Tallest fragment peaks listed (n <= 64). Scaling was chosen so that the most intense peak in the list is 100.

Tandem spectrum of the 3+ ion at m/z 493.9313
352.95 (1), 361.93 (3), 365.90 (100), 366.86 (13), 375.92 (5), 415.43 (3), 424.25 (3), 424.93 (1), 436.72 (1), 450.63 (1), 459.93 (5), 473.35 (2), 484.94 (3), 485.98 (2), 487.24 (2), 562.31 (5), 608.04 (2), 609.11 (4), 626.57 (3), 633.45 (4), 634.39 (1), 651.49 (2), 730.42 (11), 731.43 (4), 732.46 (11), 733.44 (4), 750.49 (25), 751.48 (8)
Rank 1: DLAHLTVPAAEQSK, probability 0.99
Modified residues: none; Formula: C64H106N18O22; Precursor mass error: -0.6 ppm; Explained intensity: 81%; Backbone bonds with an ion: 5 of 13
Fragment annotation:
352.95 (1) <unknown>, 361.93 (3) <unknown>, 365.90 (100) <y7²⁺>, 366.86 (13) <unknown>, 375.92 (5) <b7²⁺>, 415.43 (3) <unknown>, 424.25 (3) <b8²⁺>, 424.93 (1) <unknown>, 436.72 (1) <unknown>, 450.63 (1) <unknown>, 459.93 (5) <b9²⁺>, 473.35 (2) <unknown>, 484.94 (3) <unknown>, 485.98 (2) <unknown>, 487.24 (2) <unknown>, 562.31 (5) <y5>, 608.04 (2) <unknown>, 609.11 (4) <unknown>, 626.57 (3) <y12²⁺>, 633.45 (4) <unknown>, 634.39 (1) <unknown>, 651.49 (2) <b6>, 730.42 (11) <y7>, 731.43 (4) <y7 isotope>, 732.46 (11) <b7-H2O>, 733.44 (4) <b7-H2O isotope>, 750.49 (25) <b7>, 751.48 (8) <b7 isotope>

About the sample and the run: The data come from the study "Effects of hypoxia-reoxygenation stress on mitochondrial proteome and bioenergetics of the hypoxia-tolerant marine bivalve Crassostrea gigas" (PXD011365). Organism of origin: Magallana gigas. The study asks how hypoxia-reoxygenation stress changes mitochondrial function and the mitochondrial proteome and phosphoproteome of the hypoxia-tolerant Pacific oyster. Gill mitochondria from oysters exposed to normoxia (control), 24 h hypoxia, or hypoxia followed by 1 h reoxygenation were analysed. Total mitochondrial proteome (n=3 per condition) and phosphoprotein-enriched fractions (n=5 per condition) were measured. Sample details: material: gill mitochondria; extract: phosphoprotein-enriched mitochondrial proteins. Cleavage enzyme: trypsin. For these spectra the fragmentation method was CID. Fragment masses are of low resolution, good to about 0.5 m/z.